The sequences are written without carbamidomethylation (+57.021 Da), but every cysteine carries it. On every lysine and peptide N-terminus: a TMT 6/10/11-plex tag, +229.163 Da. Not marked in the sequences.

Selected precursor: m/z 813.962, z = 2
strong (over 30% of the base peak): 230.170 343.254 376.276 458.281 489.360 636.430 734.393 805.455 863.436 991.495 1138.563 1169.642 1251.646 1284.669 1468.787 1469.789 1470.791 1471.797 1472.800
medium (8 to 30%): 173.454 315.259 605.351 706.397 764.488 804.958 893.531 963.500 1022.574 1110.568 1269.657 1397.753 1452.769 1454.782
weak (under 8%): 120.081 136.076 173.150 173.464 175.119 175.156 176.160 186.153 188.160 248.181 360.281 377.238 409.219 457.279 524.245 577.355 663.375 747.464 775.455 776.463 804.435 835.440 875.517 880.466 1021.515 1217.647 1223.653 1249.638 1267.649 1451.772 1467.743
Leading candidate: IDFEEQFLK
Certainty: 99%
Not ruled out: none found
Modified residues: only the fixed ones; Formula: C71[13C]8H121N13[15N]2O21; Theoretical neutral mass: 1625.9071 Da; Intensity explained: 65%; Bonds covered: 8 of 8; Order not fixed by the main ion series: none
Fragment assignments: 120.081 -> imm F, 230.170 -> tag ion, 315.259 -> a1, 343.254 -> b1, 376.276 -> y1, 458.281 -> b2, 489.360 -> y2, 577.355 -> a3, 605.351 -> b3, 636.430 -> y3, 706.397 -> a4, 734.393 -> b4, 747.464 -> y4-NH3, 764.488 -> y4, 804.958 -> p-H2O 2+, 805.455 -> p-NH3 2+, 835.440 -> a5, 863.436 -> b5, 875.517 -> y5-H2O, 893.531 -> y5, 963.500 -> a6, 991.495 -> b6, 1022.574 -> y6, 1110.568 -> a7, 1138.563 -> b7, 1169.642 -> y7, 1223.653 -> a8, 1251.646 -> b8, 1267.649 -> y8-NH3, 1284.669 -> y8

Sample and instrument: The sample material stems from Homo sapiens. Recorded for this sample: material: sperm from semen; clinical group: normal. Digestion: trypsin. These are HCD spectra acquired on Orbitrap Fusion.